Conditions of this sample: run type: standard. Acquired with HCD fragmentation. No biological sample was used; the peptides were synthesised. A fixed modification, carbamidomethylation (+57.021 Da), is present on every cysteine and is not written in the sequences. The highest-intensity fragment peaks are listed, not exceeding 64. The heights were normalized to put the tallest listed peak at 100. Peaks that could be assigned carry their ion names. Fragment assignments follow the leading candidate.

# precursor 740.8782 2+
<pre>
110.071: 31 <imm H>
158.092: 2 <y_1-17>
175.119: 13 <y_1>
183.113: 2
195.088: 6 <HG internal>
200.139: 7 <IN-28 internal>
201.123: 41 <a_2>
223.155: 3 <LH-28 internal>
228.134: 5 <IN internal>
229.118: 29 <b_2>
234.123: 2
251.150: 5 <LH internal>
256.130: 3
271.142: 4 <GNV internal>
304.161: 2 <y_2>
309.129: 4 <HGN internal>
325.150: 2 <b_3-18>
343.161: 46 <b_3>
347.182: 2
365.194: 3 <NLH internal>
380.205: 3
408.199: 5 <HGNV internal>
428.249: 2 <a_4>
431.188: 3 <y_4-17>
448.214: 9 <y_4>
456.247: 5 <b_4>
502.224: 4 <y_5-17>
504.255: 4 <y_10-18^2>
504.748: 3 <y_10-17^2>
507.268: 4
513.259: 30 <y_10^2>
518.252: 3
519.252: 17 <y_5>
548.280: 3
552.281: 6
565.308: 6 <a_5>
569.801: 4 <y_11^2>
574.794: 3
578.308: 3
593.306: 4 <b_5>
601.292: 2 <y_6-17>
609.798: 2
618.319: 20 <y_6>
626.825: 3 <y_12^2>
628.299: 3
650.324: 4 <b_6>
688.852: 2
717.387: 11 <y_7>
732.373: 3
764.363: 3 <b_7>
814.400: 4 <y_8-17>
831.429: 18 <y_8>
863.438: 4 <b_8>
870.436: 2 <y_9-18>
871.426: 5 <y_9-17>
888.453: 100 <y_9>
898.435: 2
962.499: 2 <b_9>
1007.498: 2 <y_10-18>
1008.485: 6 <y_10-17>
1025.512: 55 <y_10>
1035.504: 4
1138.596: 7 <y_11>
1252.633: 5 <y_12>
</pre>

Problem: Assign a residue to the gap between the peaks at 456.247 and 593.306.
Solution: Gap 137.059: histidine (H), residue mass 137.059.

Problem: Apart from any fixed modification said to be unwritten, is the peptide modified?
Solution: No modifications to list.

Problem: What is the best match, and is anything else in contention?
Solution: DINLHGNVVAGSER 99%

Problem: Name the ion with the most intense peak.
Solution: The peak at m/z 888.453 is the ion y_9, which here means the last 9 residues (GNVVAGSER), charge 1+.

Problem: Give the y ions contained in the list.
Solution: y1, y2, y4, y5, y6, y7, y8, y9, y10, y11 and y12.

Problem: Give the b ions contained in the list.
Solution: b2, b3, b4, b5, b6, b7, b8 and b9.